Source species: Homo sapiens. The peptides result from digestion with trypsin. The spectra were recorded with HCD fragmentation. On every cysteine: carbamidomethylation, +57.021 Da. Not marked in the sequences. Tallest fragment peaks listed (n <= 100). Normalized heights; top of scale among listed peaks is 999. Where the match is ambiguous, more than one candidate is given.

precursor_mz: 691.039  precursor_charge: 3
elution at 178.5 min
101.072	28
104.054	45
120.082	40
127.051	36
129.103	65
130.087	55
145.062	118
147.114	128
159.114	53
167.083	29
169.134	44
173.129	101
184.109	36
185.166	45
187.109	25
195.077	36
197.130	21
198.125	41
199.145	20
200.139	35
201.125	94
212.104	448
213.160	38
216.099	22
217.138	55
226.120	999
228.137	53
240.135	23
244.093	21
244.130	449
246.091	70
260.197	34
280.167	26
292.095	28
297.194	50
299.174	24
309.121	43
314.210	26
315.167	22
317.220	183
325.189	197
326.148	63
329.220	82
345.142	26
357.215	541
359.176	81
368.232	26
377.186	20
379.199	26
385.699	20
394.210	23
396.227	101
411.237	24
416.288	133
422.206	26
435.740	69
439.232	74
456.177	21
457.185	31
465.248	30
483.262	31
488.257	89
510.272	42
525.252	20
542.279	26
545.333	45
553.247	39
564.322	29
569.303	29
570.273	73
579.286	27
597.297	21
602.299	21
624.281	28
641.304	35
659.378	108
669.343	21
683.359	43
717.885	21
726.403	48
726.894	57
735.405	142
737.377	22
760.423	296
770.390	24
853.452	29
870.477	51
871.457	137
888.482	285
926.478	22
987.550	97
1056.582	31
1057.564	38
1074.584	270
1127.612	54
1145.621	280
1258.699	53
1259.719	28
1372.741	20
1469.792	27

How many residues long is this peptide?
Length: 19 residues.

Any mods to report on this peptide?
Yes, carbamylation on the N-terminus.

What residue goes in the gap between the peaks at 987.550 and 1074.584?
Measured gap 87.034 versus residue mass 87.032: a match to serine (S).

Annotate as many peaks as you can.
immonium Q = 101.07; immonium M = 104.05; y1-18 = 129.10; y1-17 = 130.09; b1 = 145.06; y1 = 147.11; y3^2+ = 159.11; NP-28 internal = 184.11; VL-28 internal = 185.17; SV internal = 187.11; NI-28 internal = 200.14; NP internal = 212.10; VL internal = 213.16; TN internal = 216.10; b2-18 = 226.12; NI internal = 228.14; NE internal = 244.09; b2 = 244.13; MN internal = 246.09; y2 = 260.20; NIA internal = 299.17; SVQ internal = 315.17; y3 = 317.22; PNI internal = 325.19; NPN internal = 326.15; a3 = 329.22; TNE internal = 345.14; b3 = 357.22; LMN internal = 359.18; PNIA internal = 396.23; y4 = 416.29; y8-18^2+ = 435.74; NPNI internal = 439.23; MNPN internal = 457.19; PNIAS internal = 483.26; b4 = 488.26; y5 = 545.33; b5 = 602.30; y6 = 659.38; y14-18^2+ = 726.40; y14-17^2+ = 726.89; y14^2+ = 735.41; y7 = 760.42; y8-18 = 870.48; y8-17 = 871.46; y8 = 888.48; b8 = 926.48; y9 = 987.55; y10-18 = 1056.58; y10-17 = 1057.56; y10 = 1074.58; y11-18 = 1127.61; y11 = 1145.62; y12 = 1258.70; y13 = 1372.74; y14 = 1469.79

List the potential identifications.
[Carbamyl]-TVLMNPNIASVQTNEVGLK
ID confidence: confident, 99%
Alternative assignments: none found

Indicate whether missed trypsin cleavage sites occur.
No missed sites.

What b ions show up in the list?
b1, b2, b3, b4, b5 and b8.

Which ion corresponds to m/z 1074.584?
Ion y10 is the peak at m/z 1074.584: the last 10 residues (SVQTNEVGLK), charge 1+.